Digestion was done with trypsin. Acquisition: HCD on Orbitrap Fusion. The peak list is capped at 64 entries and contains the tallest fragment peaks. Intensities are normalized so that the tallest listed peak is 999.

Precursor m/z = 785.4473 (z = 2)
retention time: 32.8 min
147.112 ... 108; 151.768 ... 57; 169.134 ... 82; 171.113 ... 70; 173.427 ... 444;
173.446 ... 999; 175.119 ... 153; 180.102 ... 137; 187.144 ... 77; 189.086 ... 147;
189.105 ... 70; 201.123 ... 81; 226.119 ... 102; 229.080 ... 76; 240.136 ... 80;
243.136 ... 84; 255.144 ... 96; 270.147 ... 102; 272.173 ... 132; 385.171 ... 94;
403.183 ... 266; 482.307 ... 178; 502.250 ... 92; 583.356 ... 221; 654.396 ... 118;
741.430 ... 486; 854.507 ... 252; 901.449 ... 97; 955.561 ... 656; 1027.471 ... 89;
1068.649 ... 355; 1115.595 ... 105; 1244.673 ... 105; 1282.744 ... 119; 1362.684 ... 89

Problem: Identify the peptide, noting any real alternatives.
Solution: STVDVLTLSATPIPR
Estimated confidence: 99%

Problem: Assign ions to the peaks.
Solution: y(1) 175.12, b(2) 189.09, TV internal 201.12, y(2)-NH3 255.14, b(3)-H2O 270.15, y(2) 272.17, b(4)-H2O 385.17, b(4) 403.18, y(4) 482.31, b(5) 502.25, y(5) 583.36, y(6) 654.40, y(7) 741.43, y(8) 854.51, y(9) 955.56, y(10) 1068.65, y(12) 1282.74

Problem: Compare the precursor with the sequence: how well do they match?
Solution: The mass error is +1.7 ppm, as the calculated m/z is 785.4460.

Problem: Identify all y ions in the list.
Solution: y1, y2, y4, y5, y6, y7, y8, y9, y10 and y12.

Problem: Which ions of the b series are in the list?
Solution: b2, b4 and b5.